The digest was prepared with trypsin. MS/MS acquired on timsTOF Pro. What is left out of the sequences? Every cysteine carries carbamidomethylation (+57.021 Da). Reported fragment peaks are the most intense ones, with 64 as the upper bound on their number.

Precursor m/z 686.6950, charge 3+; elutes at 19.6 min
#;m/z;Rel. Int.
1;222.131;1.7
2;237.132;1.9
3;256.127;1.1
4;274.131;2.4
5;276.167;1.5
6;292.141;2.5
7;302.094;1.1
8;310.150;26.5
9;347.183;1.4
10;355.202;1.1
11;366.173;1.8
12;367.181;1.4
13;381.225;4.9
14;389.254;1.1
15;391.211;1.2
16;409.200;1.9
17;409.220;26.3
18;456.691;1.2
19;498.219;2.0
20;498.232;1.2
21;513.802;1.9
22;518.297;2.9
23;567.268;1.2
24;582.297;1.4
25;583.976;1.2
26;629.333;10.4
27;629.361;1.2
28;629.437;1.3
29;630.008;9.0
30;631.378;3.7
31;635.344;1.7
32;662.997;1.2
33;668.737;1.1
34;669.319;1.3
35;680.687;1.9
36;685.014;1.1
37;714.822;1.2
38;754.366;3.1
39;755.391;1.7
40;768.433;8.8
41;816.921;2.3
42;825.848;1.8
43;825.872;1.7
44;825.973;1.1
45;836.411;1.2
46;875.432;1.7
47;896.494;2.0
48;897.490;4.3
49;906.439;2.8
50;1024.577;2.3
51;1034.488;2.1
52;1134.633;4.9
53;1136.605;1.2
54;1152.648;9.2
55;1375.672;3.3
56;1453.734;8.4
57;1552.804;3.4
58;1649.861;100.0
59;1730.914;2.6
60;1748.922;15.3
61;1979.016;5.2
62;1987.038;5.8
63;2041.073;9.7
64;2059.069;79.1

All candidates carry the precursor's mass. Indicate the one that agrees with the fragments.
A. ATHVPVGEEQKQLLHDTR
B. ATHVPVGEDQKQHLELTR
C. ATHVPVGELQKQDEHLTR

The peptide is ATHVPVGEDQKQHLELTR (B). Number of matched b and y ions: 8 for A, 17 for B and 9 for C.

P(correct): 99%
Fragment annotation: 1649.86 is y14; 310.15 is b3; 409.22 is b4; 1748.92 is y15; 629.33 is y16+++; 1152.65 is y9; 768.43 is y6; 1453.73 is y12; 1987.04 is y17; 1134.63 is y9-H2O; 381.23 is a4; 631.38 is y5; 1552.80 is y13; 518.30 is y4; 906.44 is b9; 1730.91 is y15-H2O; 292.14 is b3-H2O; 1024.58 is y8; 816.92 is y14-NH3++; 1034.49 is b10; 498.22 is internal PVGED; 896.49 is y7; 680.69 is precursor-H2O+++; 276.17 is y2; 391.21 is b4-H2O; 389.25 is y3